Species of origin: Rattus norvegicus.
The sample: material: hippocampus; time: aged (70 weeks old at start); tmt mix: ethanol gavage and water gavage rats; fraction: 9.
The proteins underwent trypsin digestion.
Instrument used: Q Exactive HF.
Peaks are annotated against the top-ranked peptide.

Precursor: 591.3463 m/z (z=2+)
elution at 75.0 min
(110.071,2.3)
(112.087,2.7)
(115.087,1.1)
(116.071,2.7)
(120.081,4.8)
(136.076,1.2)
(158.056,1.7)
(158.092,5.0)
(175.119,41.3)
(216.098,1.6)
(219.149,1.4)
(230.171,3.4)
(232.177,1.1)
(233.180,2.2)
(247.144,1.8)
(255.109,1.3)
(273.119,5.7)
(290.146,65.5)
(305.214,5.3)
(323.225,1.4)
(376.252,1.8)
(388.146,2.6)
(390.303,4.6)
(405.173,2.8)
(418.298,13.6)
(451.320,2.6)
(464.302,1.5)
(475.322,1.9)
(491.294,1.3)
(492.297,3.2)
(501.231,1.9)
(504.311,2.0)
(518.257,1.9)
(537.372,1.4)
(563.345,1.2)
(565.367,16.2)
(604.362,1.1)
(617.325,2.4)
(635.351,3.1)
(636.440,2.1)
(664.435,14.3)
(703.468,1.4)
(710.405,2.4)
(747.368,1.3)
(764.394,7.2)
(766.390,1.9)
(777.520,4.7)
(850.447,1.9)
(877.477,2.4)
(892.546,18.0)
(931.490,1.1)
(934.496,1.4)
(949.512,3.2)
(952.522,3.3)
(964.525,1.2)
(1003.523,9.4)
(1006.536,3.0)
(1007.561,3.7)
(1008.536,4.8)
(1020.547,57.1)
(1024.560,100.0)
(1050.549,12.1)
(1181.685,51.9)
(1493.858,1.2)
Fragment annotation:
m/z 175.119: y1
m/z 290.146: y2
m/z 405.173: y3
m/z 518.257: y4
m/z 617.325: y5
m/z 764.394: y6
m/z 418.298: b1
m/z 565.367: b2
m/z 664.435: b3
m/z 777.520: b4
m/z 892.546: b5
m/z 158.092: y1-NH3
m/z 273.119: y2-NH3
m/z 388.146: y3-NH3
m/z 501.231: y4-NH3
m/z 747.368: y6-NH3
m/z 390.303: a1
m/z 537.372: a2
m/z 636.440: a3
m/z 1181.685: precursor
m/z 219.149: int(FV-CO)
m/z 247.144: int(FV)
m/z 112.087: R-NH3 immonium
m/z 120.081: F immonium
m/z 305.214: intact tag
Hits: {"[+304.2071]-LFVLDDR": "firm, 99%"}
Mass error: +0.3 ppm | Explained intensity: 53% | Bond coverage: 6 of 6 | Measured neutral mass: 1180.678 Da